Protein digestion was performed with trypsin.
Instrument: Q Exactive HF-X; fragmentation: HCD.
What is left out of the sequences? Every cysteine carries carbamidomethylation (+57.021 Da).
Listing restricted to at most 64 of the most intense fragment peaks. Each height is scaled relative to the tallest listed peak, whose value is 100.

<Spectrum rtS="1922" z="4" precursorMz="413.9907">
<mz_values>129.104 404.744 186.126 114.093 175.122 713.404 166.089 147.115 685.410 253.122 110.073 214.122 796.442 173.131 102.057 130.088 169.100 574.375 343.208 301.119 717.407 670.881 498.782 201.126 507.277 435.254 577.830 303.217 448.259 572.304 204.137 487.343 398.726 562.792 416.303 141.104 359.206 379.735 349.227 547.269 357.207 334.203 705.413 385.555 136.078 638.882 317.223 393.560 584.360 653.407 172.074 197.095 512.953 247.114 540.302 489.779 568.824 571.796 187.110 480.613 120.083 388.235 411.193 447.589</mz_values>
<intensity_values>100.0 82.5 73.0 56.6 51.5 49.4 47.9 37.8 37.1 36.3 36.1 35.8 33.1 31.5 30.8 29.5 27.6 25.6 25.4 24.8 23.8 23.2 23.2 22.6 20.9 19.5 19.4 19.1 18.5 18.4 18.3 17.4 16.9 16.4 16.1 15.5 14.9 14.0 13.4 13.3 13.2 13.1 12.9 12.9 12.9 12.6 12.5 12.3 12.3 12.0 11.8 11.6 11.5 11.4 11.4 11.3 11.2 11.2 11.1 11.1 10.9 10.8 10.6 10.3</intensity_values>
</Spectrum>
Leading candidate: VNVSVHTAKPGM[Oxidation]VIGK, very likely
Modified residues: oxidation on M12 | Chemical formula: C72H125N21O21S | Precursor error: +15.5 ppm | Explained intensity: 34% | Bond coverage: 7 of 15 | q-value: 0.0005 | Order not shown by the fragments: V1-N2, S4-V5, H6-K9, P10-V13
Fragment annotation:
147.12,y1 +K
204.14,y2 +G
317.22,y3 +I
717.41,y7
359.21,y7++
577.83,y11++
385.56,y11+++
670.88,y13++ +SV
447.59,y13+++
480.61,y14+++ +V
214.12,b2 +VN
129.10,y1-H2O
130.09,y1-NH3
187.11,y2-NH3
653.41,y7-CH4SO
568.82,y11-H2O++
638.88,y13-CH4SO++
197.10,b2-NH3
186.13,a2
110.07,imm. H